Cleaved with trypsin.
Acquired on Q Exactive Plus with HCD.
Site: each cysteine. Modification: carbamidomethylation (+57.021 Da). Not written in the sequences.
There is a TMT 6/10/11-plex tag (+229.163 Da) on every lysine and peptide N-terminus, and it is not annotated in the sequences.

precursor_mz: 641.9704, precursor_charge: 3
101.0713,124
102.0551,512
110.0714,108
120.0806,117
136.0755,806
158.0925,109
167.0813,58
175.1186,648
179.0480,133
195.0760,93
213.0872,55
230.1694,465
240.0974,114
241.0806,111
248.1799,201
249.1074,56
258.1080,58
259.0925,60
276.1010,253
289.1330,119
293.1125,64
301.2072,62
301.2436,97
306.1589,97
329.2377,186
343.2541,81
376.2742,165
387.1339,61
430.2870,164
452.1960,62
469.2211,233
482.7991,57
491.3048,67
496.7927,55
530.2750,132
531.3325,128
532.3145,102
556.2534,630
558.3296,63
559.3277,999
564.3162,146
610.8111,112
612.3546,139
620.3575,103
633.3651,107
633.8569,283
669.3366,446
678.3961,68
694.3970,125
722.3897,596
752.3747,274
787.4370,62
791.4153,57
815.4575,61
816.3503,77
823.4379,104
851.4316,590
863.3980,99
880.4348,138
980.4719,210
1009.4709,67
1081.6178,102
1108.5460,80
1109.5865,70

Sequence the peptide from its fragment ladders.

The 3+ precursor ion, m/z 641.9704, has neutral mass 1922.889 Da.

From a start of water plus a proton (19.018), the y ions read from the C-terminal end:
y1 175.1186: +156.1008 = R
y2 306.1589: +131.0403 = M
y3 469.2211: +163.0622 = Y
y4 556.2534: +87.0323 = S
y5 669.3366: +113.0832 = L/I
The gap from the last y ion to the whole peptide (MH+) is 1254.56, which corresponds to a gap that this step does not resolve

Here is the b series, read from the N-terminus and starting from a proton (1.007):
b1 329.2377: +328.2304 = V with the terminal +229.16
b2 430.2870: +101.0493 = T
b3 559.3277: +129.0407 = E
b4 722.3897: +163.0620 = Y
b5 851.4316: +129.0419 = E
b6 980.4719: +129.0403 = E

Across the two ladders, b 980.4719 to the complement of y 669.3366: 275.10 = a gap that could be M(+15.99) + Q

Combined: VTEYEE<gap 275.10>LSYMR. These steps give only the mass of each gap. L stands for leucine or isoleucine, which have the same mass.

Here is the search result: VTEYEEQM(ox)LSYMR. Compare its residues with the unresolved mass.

QM(ox) accounts for the 275.10 gap (calc. 275.094).
Total: 1922.896 Da calculated, 1922.889 Da from the precursor.

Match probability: 0.99
Labelled peaks: 101.07 (imm(Q)); 102.06 (imm(E)); 136.08 (imm(Y)); 158.09 (y1-NH3); 175.12 (y1); 230.17 (cleaved tag); 240.10 (int EQ-H2O); 241.08 (int EE-H2O); 258.11 (int EQ); 259.09 (int EE); 276.10 (int QM(ox)); 289.13 (y2-NH3); 293.11 (int EY); 301.24 (a1); 306.16 (y2); 329.24 (b1); 430.29 (b2); 452.20 (y3-NH3); 469.22 (y3); 531.33 (a3); 556.25 (y4); 559.33 (b3); 669.34 (y5); 694.40 (a4); 722.39 (b4); 752.37 (y6-CH4SO); 823.44 (a5); 851.43 (b5); 880.43 (y7-CH4SO); 980.47 (b6); 1009.47 (y8-CH4SO)